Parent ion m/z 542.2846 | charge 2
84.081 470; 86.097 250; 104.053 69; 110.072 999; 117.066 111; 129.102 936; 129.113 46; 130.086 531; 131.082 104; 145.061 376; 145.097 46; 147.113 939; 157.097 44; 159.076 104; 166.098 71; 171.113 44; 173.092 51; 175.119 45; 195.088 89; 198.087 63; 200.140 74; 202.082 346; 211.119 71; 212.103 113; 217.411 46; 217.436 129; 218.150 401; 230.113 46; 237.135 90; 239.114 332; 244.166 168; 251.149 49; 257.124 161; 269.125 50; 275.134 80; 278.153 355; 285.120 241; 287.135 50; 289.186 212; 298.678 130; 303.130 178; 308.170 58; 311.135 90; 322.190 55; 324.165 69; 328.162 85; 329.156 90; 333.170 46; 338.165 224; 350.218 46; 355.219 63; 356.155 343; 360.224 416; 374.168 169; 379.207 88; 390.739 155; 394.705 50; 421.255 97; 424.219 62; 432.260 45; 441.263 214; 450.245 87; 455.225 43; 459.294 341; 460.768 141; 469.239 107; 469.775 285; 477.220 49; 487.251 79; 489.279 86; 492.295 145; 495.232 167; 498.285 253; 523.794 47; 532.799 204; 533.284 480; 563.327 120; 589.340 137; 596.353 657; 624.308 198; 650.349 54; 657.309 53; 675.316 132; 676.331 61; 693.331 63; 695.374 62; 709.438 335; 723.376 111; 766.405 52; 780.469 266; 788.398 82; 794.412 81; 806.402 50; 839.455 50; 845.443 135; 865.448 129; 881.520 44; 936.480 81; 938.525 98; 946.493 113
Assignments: {"imm. K-NH3": 84.08, "imm. L/I": 86.10, "imm. M": 104.05, "imm. H": 110.07, "y1-H2O": 129.10, "y1-NH3": 130.09, "y1": 147.11, "a2": 211.12, "b2": 239.11, "internal AAN": 257.12, "y2": 278.15, "b7-H2O++": 338.17, "y7-NH3++": 379.21, "b8-H2O++": 394.71, "b9++": 469.24, "b5-H2O": 477.22, "b5": 495.23, "precursor-H2O++": 533.28, "y5": 589.34, "b7-H2O": 675.32, "b7": 693.33, "b8-H2O": 788.40, "b8": 806.40, "y8": 845.44, "y9": 946.49}
Rank 1: HTAANPTIMK, 99%
Error: +0.4 ppm | Matched intensity: 41% | Bonds covered: 6 of 9 | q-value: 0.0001 | Neutral mass: 1082.555 Da | Residues whose order the peaks leave open: A3-N5, P6-T7
Looks chimeric with: SGGTALHVAAAK (2+), giving b2 145.06, b3 202.08, y2 218.15, y3 289.19, b4 303.13, y4 360.22, b5 374.17, y5 459.29, b6 487.25, y6 596.35, b7 624.31, y7 709.44, b8 723.38, y8 780.47, b9 794.41, b10 865.45, y9 881.52

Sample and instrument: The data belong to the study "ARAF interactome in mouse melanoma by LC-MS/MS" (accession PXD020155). The sample material stems from Mus musculus. Sample details: strain: NRAS-mutated mouse melanoma cells; material: cultured melanoma cells; medium: HAM F-12 with 10% fetal bovine serum; extract: anti-ARAF immunoprecipitation, on-bead tryptic digest. Digested with trypsin. The measurements used Q Exactive HF-X as the mass spectrometer and HCD for fragmentation.